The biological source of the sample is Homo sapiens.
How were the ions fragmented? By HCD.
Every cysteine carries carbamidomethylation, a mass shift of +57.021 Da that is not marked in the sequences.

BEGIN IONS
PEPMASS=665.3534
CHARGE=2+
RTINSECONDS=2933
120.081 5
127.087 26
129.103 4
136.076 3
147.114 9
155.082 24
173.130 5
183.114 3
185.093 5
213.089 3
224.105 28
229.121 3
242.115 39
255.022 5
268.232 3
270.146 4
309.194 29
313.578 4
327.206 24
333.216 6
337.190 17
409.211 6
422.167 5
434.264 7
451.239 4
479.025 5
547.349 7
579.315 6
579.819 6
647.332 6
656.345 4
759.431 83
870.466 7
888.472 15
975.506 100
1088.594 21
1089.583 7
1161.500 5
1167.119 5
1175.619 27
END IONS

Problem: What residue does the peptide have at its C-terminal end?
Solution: Residue: lysine (K).

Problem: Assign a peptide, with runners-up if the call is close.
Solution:
1. GPSISEPDLTSVK (0.99)

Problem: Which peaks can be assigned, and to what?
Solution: 147.114 y1, 333.216 y3, 434.264 y4, 547.349 y5, 759.431 y7, 888.472 y8, 975.506 y9, 1088.594 y10, 1175.619 y11, 155.082 b2, 242.115 b3, 129.103 y1-H2O, 870.466 y8-H2O, 579.315 y11-H2O^2+, 224.105 b3-H2O, 337.190 b4-H2O, 127.087 a2, 656.345 precursor-H2O^2+, 185.093 int PS, 213.089 int PD, 229.121 int DL, 579.819 y11-H2O^2+ M+1

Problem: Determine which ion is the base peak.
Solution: The peak at m/z 975.506 is y9: the last 9 residues (SEPDLTSVK), charge 1+.

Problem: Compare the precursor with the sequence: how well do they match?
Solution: Referenced to the computed m/z of 665.3485, the error is +7.4 ppm.

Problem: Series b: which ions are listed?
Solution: b2 and b3.